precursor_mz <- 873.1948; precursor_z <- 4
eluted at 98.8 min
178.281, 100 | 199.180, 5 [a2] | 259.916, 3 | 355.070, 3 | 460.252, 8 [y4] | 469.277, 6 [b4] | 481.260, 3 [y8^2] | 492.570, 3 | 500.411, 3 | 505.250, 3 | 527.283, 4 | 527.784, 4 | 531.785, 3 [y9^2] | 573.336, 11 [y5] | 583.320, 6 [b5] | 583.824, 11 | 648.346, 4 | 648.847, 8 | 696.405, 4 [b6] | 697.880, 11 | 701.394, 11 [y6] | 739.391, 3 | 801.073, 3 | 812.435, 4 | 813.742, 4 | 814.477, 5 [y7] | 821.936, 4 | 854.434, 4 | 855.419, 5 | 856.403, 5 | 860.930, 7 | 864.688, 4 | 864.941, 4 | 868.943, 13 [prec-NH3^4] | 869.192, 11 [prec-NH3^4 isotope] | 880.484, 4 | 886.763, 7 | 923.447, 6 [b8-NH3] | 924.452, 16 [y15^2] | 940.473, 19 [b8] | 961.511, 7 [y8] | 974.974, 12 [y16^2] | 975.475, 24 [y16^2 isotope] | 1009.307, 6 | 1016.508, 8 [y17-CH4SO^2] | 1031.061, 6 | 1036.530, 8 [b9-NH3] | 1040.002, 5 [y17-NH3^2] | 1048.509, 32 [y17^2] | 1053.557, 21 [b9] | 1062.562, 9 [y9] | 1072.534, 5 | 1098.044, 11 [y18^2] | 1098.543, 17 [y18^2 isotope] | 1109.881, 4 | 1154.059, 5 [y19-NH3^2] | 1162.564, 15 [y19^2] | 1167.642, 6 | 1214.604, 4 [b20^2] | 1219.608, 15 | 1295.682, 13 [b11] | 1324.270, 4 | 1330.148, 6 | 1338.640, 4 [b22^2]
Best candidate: ILNQNIDEIIEVFTEEYHQVTM[Oxidation]IQLNAQK, probability 99%
Formula: C154H245N39O51S
Precursor mass error: +0.1 ppm
Explained intensity: 55%
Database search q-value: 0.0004
Neutral mass: 3488.750 Da
Order taken from the database: I1-Q4, D7-E8, E15-V20, N26-K29

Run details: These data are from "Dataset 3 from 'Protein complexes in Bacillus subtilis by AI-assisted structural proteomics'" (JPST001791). Biological source: Bacillus subtilis subsp. subtilis str. 168. Sample conditions: strain: 168; material: cells, soluble proteome; treatment: in-cell crosslinking with DSSO; extract: crosslinked peptides enriched by cation exchange and size exclusion chromatography. Digestion of the proteins employed trypsin. Recorded on Orbitrap Fusion Lumos.